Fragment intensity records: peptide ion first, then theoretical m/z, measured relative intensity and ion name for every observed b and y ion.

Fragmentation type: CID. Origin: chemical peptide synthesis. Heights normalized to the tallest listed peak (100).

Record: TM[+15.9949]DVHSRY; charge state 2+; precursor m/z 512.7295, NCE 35
* 182.081[4] [y1]
* 249.090[21] [b2]
* 281.640[5] [y4^2+]
* 300.626[10] [b5^2+]
* 331.174[16] [y5^2+]
* 338.182[16] [y2]
* 364.117[32] [b3]
* 388.688[18] [y6^2+]
* 422.193[86] [b7^2+]
* 425.214[56] [y3]
* 462.206[31] [y7^2+]
* 463.186[32] [b4]
* 562.273[89] [y4]
* 600.245[24] [b5]
* 661.342[30] [y5]
* 687.277[4] [b6]
* 776.369[100] [y6]
* 843.378[4] [b7]

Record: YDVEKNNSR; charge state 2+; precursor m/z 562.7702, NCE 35
* 175.119[2] [y1]
* 262.151[4] [y2]
* 279.098[28] [b2]
* 309.670[7] [y5^2+]
* 374.191[3] [y6^2+]
* 376.194[13] [y3]
* 378.166[11] [b3]
* 423.725[100] [y7^2+]
* 481.239[40] [y8^2+]
* 490.237[66] [y4]
* 507.209[15] [b4]
* 618.332[63] [y5]
* 747.374[45] [y6]
* 749.346[4] [b6]
* 846.443[17] [y7]
* 863.389[2] [b7]

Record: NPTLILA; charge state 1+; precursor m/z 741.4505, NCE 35
* 313.151[2] [b3]
* 426.235[20] [b4]
* 429.307[2] [y4]
* 530.355[2] [y5]
* 539.319[76] [b5]
* 627.408[3] [y6]
* 652.403[100] [b6]

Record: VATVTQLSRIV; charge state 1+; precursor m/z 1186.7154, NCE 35
* 474.303[1] [y4]
* 587.388[2] [y5]
* 600.335[3] [b6]
* 713.419[7] [b7]
* 715.446[5] [y6]
* 800.451[2] [b8]
* 816.494[5] [y7]
* 915.562[6] [y8]
* 956.552[100] [b9]
* 1016.610[5] [y9]
* 1069.636[39] [b10]
* 1087.647[84] [y10]

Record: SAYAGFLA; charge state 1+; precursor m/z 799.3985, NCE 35
* 393.177[2] [b4]
* 407.229[1] [y4]
* 450.198[4] [b5]
* 478.266[8] [y5]
* 597.267[54] [b6]
* 641.329[12] [y6]
* 710.351[100] [b7]

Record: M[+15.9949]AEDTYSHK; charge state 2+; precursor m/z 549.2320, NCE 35
* 219.080[14] [b2]
* 267.637[2] [y4^2+]
* 284.172[10] [y2]
* 318.161[5] [y5^2+]
* 348.122[25] [b3]
* 371.204[14] [y3]
* 375.674[9] [y6^2+]
* 440.196[15] [y7^2+]
* 463.149[19] [b4]
* 475.714[14] [y8^2+]
* 476.179[20] [b8^2+]
* 534.267[100] [y4]
* 564.197[8] [b5]
* 635.315[29] [y5]
* 727.260[12] [b6]
* 750.342[54] [y6]
* 814.292[6] [b7]
* 879.384[44] [y7]
* 950.421[9] [y8]
* 951.351[17] [b8]

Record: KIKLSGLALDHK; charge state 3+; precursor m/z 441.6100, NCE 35
* 147.113[3] [y1]
* 185.644[3] [b3^2+]
* 200.103[1] [y3^2+]
* 242.186[5] [b2]
* 256.645[2] [y4^2+]
* 284.172[41] [y2]
* 292.164[10] [y5^2+]
* 348.706[16] [y6^2+]
* 370.281[9] [b3]
* 377.216[3] [y7^2+]
* 399.199[10] [y3]
* 406.274[9] [b8^2+]
* 420.732[3] [y8^2+]
* 462.816[6] [b9^2+]
* 477.274[2] [y9^2+]
* 483.365[3] [b4]
* 512.283[47] [y4]
* 520.329[100] [b10^2+]
* 541.322[11] [y10^2+]
* 570.397[4] [b5]
* 583.320[22] [y5]
* 588.859[38] [b11^2+]
* 597.864[47] [y11^2+]
* 627.419[3] [b6]
* 740.503[7] [b7]
* 753.425[2] [y7]
* 811.540[3] [b8]
* 953.541[1] [y9]

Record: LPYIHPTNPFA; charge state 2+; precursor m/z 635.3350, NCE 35
* 211.144[5] [b2]
* 237.123[5] [y2]
* 312.679[8] [b5^2+]
* 334.176[58] [y3]
* 374.207[13] [b3]
* 448.219[11] [y4]
* 448.735[3] [y8^2+]
* 468.751[16] [b8^2+]
* 487.292[8] [b4]
* 517.277[61] [b9^2+]
* 530.267[5] [y9^2+]
* 578.793[61] [y10^2+]
* 590.811[100] [b10^2+]
* 624.350[68] [b5]
* 646.320[53] [y6]
* 783.378[16] [y7]
* 822.451[11] [b7]
* 896.462[8] [y8]
* 936.494[95] [b8]
* 1059.526[18] [y9]

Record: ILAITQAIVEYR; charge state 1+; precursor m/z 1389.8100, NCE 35
* 411.297[5] [b4]
* 467.225[27] [y3]
* 512.344[9] [b5]
* 566.293[26] [y4]
* 640.403[12] [b6]
* 679.377[33] [y5]
* 711.440[100] [b7]
* 750.414[45] [y6]
* 824.524[39] [b8]
* 878.473[27] [y7]
* 923.592[25] [b9]
* 979.521[33] [y8]
* 1052.635[22] [b10]
* 1092.605[36] [y9]
* 1163.642[41] [y10]
* 1215.698[7] [b11]
* 1276.726[22] [y11]

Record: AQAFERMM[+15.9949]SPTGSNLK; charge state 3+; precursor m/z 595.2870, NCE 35
* 200.103[7] [b2]
* 271.140[3] [b3]
* 358.701[3] [y7^2+]
* 402.217[1] [y8^2+]
* 418.208[1] [b4]
* 475.734[1] [y9^2+]
* 491.218[2] [b8^2+]
* 518.293[1] [y5]
* 534.734[5] [b9^2+]
* 541.254[2] [y10^2+]
* 619.341[4] [y6]
* 683.826[4] [y12^2+]
* 716.394[3] [y7]
* 757.361[29] [y13^2+]
* 792.879[100] [y14^2+]
* 803.426[3] [y8]
* 819.374[1] [b15^2+]
* 834.393[1] [b7]